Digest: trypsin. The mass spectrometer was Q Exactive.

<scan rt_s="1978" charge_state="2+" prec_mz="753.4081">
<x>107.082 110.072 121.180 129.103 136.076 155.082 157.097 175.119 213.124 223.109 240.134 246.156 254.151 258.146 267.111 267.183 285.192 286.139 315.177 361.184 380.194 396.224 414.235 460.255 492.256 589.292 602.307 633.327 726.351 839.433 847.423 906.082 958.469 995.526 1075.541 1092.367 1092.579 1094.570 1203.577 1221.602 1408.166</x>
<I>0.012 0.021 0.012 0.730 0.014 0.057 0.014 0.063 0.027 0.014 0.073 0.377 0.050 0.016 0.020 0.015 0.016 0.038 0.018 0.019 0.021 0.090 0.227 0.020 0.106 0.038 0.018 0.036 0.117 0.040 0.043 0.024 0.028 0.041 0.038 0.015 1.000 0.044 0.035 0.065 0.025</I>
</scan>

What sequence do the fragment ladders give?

The 2+ precursor ion, m/z 753.4081, has neutral mass 1504.802 Da.

The y-ion series, read from the C-terminus, with a start of 19.018 (water plus a proton):
y1 175.119: +156.101 = R
y2 246.156: +71.037 = A
y3 361.184: +115.028 = D
y4 460.255: +99.071 = V
y5 589.292: +129.037 = E
y6 726.351: +137.059 = H
y7 839.433: +113.082 = L/I
y? 995.526: +156.093 = a gap that could be R, or G + V
y? 1092.579: +97.053 = P
MH+ - last y ion: 413.23 = an unread stretch

b ions read from the N-terminal end; the starting point is a proton (1.007):
b? 157.097: +156.090 = a gap that could be R, or G + V
b? 285.192: +128.095 = K
b? 414.235: +129.043 = E

These steps get as far as [156.090 Da]KEP[156.093 Da]LHEVDAR, leaving the gaps open. L is written for L/I.

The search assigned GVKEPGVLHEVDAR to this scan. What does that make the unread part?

GV accounts for the 156.090 gap (calc. 156.090).
GV accounts for the 156.093 gap (calc. 156.090).
Peptide mass: 1504.800 Da (calculated).

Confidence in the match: very high
Matched peaks: 110.07 H immonium; 129.10 a2; 155.08 internal-PG; 157.10 b2; 175.12 y1; 240.13 internal-KE-H2O; 246.16 y2; 254.15 internal-PGV; 258.15 internal-KE; 267.18 b3-H2O; 285.19 b3; 286.14 internal-VDA; 361.18 y3; 380.19 internal-LHE; 396.22 b4-H2O; 414.24 b4; 460.26 y4; 589.29 y5; 602.31 y11-H2O++; 726.35 y6; 839.43 y7; 995.53 y9; 1075.54 y10-NH3; 1092.58 y10